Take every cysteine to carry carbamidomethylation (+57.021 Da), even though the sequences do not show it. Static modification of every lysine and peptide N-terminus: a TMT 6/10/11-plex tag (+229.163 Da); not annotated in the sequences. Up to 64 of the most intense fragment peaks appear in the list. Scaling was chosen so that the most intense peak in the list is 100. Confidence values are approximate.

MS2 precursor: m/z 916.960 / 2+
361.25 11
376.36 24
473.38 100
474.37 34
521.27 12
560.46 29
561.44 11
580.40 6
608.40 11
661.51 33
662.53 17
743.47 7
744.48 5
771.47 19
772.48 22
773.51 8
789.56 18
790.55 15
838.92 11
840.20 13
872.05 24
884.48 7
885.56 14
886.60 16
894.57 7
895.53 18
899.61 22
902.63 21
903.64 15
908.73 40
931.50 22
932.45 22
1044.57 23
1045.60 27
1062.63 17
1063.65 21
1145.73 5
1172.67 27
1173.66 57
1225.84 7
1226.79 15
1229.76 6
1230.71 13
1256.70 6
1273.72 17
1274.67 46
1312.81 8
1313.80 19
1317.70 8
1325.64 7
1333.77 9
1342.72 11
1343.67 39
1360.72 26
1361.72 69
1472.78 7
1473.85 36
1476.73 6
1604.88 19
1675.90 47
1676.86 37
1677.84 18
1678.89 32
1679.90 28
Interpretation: MCSYCLQTSPK
Posterior probability: 99%
PTMs: only the fixed ones
From protein: Zinc finger MYM-type protein 4 (ZMYM4, Q5VZL5)
Protein positions: 774-784
Organism: Homo sapiens
Order taken from the database: none
Fragment ions:
ion	m/z
y(1)	376.36
y(2)	473.38
y(3)	560.46
y(4)	661.51
y(5)	789.56
y(6)	902.63
y(7)	1062.63
y(8)	1225.84
y(9)	1312.81
y(10)	1472.78
b(1)	361.25
b(2)	521.27
b(3)	608.40
b(4)	771.47
b(5)	931.50
b(6)	1044.57
b(7)	1172.67
b(8)	1273.72
b(9)	1360.72
y(5)-NH3	772.48
y(6)-NH3	885.56
y(7)-NH3	1045.60
b(8)-NH3	1256.70
b(9)-H2O	1342.72
b(9)-NH3	1343.67
a(3)	580.40
a(4)	743.47
y(2) isotope	474.37
y(3) isotope	561.44
y(4) isotope	662.53
y(5)-NH3 isotope	773.51
y(6) isotope	903.64

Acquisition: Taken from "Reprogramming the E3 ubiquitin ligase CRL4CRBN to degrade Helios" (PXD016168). Sample: Homo sapiens. The sample: run type: fraction series; strain: Jurkat; material: cells; health: T-cell acute lymphoblastic leukemia cell line; time: 4 hours; tmt channels: vehicle (DMSO) x3, ALV1 1 µM, ALV2 1 µM; fraction: 18. Digestion of the proteins employed trypsin. Fragmentation: CID; instrument: Orbitrap Fusion Lumos. Fragment masses are of low resolution, good to about 0.5 m/z.